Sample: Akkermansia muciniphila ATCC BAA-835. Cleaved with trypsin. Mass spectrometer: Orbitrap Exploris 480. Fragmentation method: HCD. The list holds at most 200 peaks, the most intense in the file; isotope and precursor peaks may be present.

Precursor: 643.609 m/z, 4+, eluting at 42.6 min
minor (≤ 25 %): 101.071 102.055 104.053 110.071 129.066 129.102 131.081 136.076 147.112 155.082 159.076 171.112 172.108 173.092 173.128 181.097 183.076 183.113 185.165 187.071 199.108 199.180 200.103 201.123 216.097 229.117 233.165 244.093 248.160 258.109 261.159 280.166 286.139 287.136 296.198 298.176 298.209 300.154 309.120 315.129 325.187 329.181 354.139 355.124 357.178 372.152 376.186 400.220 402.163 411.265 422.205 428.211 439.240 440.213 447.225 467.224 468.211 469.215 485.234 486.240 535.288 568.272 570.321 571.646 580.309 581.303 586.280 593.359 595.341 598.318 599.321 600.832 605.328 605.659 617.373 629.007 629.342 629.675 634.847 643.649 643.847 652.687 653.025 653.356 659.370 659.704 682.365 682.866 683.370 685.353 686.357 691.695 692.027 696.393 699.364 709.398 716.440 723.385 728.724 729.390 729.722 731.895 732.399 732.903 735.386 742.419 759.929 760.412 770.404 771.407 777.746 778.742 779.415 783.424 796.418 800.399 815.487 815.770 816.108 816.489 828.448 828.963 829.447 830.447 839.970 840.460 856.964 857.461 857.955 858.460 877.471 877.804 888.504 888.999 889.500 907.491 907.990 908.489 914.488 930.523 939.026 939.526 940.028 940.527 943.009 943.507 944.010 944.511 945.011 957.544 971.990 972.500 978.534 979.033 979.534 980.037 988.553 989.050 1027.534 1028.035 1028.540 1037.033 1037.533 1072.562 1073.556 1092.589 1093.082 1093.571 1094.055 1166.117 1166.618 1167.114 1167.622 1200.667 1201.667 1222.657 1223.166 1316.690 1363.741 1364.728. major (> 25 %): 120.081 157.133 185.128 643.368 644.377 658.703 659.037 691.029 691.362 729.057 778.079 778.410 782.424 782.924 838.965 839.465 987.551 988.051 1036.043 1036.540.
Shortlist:
- QAGDLLPTVITVYKDKSFSFITK (confidence 0.99)
PTMs: none; Molecular formula: C120H191N27O35; Calculated mass: 2570.3996 Da; Intensity explained: 45%; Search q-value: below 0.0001; Source protein: Large ribosomal subunit protein uL11 (rplK, B2UQY6); Observed mass: 2570.407 Da
Fragment ions: 101.07 a1 | 120.08 imm. F | 129.07 int AG | 129.10 y1-18 | 136.08 imm. Y | 147.11 y1 | 171.11 int PT-28 | 172.11 a2 | 173.13 int TV-28 | 181.10 int PT-18 | 183.08 b2-17 | 183.11 int TV-18 | 199.11 int PT | 200.10 b2 | 201.12 int TV | 229.12 int DL | 233.17 int FI-28 | 244.09 int AGD | 248.16 y2 | 261.16 int FI | 286.14 int GDL | 298.18 y5^2 | 354.14 b4-18 | 355.12 b4-17 | 357.18 int AGDL | 372.15 b4 | 467.22 b5-18 | 468.21 b5-17 | 469.22 b5-17 isotope | 485.23 b5 | 486.24 b5 isotope | 535.29 int YKDK | 570.32 a6 | 580.31 b6-18 | 595.34 y5 | 598.32 b6 | 599.32 b6 isotope | 600.83 y10^2 | 658.70 y17^3 | 659.04 y17^3 isotope | 659.37 y17^3 2nd isotope | 659.70 y17^3 3rd isotope | 682.37 y11^2 | 682.87 y11^2 isotope | 683.37 y11^2 2nd isotope | 696.39 y18^3 | 723.39 y12-17^2 | 731.90 y12^2 | 732.40 y12^2 isotope | 732.90 y12^2 2nd isotope | 742.42 y6 | 782.42 y13^2 | 782.92 y13^2 isotope | 783.42 y13^2 2nd isotope | 796.42 b8 | 829.45 y7 | 830.45 y7 isotope | 838.97 y14^2 | 839.47 y14^2 isotope | 839.97 y14^2 2nd isotope | 877.47 b9-18 | 888.50 y15^2 | 889.00 y15^2 isotope | 889.50 y15^2 2nd isotope | 930.52 y16-17^2 | 939.03 y16^2 | 939.53 y16^2 isotope | 940.03 y16^2 2nd isotope | 940.53 y16^2 3rd isotope | 957.54 y8 | 978.53 y17-18^2 | 979.03 y17-18^2 isotope | 979.53 y17-18^2 2nd isotope | 980.04 y17-18^2 3rd isotope | 987.55 y17^2 | 988.05 y17^2 isotope | 988.55 y17^2 2nd isotope | 989.05 y17^2 3rd isotope | 1072.56 y9 | 1073.56 y9 isotope | 1092.59 b11-17 | 1200.67 y10 | 1201.67 y10 isotope | 1363.74 y11
Probably mixed in: ALISAGADALFIDAATGHTTRVMDVVSNLRK/5 at m/z 643.55, with 185.13 b2 | 617.37 y5 | 699.36 b8 | 716.44 y6 | 770.40 b9